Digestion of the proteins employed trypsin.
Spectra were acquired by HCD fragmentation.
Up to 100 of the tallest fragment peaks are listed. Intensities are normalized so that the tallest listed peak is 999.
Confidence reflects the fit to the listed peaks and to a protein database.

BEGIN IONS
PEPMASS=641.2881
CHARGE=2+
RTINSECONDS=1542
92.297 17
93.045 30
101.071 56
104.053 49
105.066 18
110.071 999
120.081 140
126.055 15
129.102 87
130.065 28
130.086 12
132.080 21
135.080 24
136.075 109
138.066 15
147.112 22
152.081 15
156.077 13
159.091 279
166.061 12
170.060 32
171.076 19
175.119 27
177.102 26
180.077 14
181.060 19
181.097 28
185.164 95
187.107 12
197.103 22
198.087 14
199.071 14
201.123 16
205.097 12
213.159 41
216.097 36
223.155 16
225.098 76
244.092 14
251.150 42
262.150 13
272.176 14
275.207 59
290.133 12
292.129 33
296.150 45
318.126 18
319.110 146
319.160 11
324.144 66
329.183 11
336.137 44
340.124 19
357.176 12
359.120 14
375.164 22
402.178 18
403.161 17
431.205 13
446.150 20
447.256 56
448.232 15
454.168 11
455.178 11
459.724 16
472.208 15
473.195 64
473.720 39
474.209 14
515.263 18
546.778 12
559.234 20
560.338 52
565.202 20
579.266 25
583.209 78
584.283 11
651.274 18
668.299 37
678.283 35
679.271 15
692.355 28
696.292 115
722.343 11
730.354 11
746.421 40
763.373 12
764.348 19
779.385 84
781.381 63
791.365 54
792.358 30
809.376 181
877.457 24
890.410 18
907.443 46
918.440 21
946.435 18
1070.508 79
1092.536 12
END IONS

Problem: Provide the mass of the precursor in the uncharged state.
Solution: A neutral mass of 1280.562 Da follows from (m/z − 1.00728) × 2.

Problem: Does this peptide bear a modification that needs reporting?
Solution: No modifications to list.

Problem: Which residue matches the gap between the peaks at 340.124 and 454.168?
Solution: The interval measures 114.044 and matches asparagine (N), residue mass 114.043.

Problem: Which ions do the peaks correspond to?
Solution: {"110.07": "immonium H", "159.09": "immonium W", "809.38": "b7", "696.29": "b6", "583.21": "b5", "225.10": "b2", "324.14": "internal-HW", "473.20": "y3", "781.38": "a7", "791.37": "b7-H2O", "104.05": "immonium M", "296.15": "internal-HW-CO", "336.14": "y2", "251.15": "internal-LH", "473.72": "b8²⁺", "668.30": "a6", "216.10": "internal-NE-CO", "678.28": "b6-H2O", "792.36": "b7-NH3", "197.10": "a2", "918.44": "a8", "446.15": "internal-SDNE", "565.20": "b5-H2O", "340.12": "b3", "318.13": "y2-H2O", "946.44": "b8", "223.16": "internal-LH-CO", "679.27": "b6-NH3", "244.09": "internal-NE", "359.12": "internal-DNE", "357.18": "internal-NEL", "454.17": "b4"}

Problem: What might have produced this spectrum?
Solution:
1) HSDNELLHWM - very high

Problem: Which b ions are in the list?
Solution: b2, b3, b4, b5, b6, b7 and b8.

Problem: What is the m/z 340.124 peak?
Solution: m/z 340.124 is due to b3, that is, the first 3 residues (HSD), charge 1+.